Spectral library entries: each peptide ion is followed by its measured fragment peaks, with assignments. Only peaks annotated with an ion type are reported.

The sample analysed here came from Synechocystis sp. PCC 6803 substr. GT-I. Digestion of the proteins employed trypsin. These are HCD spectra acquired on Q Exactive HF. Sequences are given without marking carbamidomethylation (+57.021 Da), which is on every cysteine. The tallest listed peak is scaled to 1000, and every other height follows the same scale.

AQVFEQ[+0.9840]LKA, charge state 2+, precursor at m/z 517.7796
x=72.0815 y=403 (immonium V)
x=84.0450 y=71 (immonium E-18)
x=84.0814 y=104 (immonium K-17)
x=86.0970 y=1000 (immonium L/I)
x=101.0714 y=73 (immonium Q)
x=120.0810 y=207 (immonium F)
x=183.0766 y=309 (b2-17)
x=200.1032 y=711 (b2)
x=200.1393 y=91 (y2-18)
x=201.1230 y=58 (y2-17)
x=218.1502 y=137 (y2)
x=299.1716 y=86 (b3)
x=331.2339 y=83 (y3)
x=406.1608 y=116 (int. FEQ[+0.9840])
x=460.2775 y=56 (y4)
x=505.2289 y=94 (int. VFEQ[+0.9840])
x=589.3195 y=71 (y5)
x=736.3877 y=166 (y6)
x=835.4574 y=202 (y7)
Est. probability: 99%